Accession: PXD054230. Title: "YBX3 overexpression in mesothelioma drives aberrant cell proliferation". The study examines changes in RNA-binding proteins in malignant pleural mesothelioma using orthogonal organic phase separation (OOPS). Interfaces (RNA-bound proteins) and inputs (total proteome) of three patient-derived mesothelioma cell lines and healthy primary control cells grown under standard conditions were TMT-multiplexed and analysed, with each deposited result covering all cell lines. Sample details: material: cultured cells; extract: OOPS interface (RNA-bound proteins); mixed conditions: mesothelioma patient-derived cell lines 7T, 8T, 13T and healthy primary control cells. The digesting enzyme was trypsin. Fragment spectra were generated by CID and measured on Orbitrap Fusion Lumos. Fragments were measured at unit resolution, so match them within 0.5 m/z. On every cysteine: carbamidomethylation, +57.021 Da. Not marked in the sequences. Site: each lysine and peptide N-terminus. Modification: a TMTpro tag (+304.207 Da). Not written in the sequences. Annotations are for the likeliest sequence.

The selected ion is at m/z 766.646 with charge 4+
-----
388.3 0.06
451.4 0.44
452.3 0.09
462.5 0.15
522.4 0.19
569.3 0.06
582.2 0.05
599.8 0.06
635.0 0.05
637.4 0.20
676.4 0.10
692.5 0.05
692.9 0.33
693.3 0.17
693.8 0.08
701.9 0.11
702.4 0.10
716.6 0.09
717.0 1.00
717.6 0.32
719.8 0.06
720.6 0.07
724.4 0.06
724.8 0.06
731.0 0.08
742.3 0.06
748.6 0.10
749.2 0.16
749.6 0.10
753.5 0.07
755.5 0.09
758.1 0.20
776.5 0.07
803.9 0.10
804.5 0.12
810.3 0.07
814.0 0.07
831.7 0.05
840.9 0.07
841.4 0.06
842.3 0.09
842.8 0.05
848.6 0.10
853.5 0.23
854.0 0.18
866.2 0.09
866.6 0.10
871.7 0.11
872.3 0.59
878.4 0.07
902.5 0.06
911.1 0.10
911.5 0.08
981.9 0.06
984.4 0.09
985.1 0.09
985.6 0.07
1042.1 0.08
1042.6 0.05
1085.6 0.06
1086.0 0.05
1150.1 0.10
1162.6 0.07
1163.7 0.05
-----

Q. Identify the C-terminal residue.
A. Lysine (K).

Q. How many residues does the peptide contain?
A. It contains 20 residues.

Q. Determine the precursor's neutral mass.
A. That works out to 3062.555 Da: (m/z − 1.00728) × 4.

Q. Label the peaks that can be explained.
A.
ion	m/z
y1	451.4
y2	522.4
y3	637.4
y12^2+	831.7
b8^2+	701.9
b10^2+	803.9
b11^2+	853.5
b12^2+	911.1
b13^2+	984.4
y1 iso1	452.3

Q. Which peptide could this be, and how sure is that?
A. ETGSSKGFGFVDFNSEEDAK (secure)

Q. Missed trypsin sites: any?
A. After K6; 1 in total.

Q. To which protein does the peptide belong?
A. Nucleolin (NCL, P19338), residues 605 to 624.

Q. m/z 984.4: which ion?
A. For m/z 984.4, the assignment is b13^2+: the first 13 residues (ETGSSKGFGFVDF), charge 2+.

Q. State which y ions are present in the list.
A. y1, y2, y3 and y12.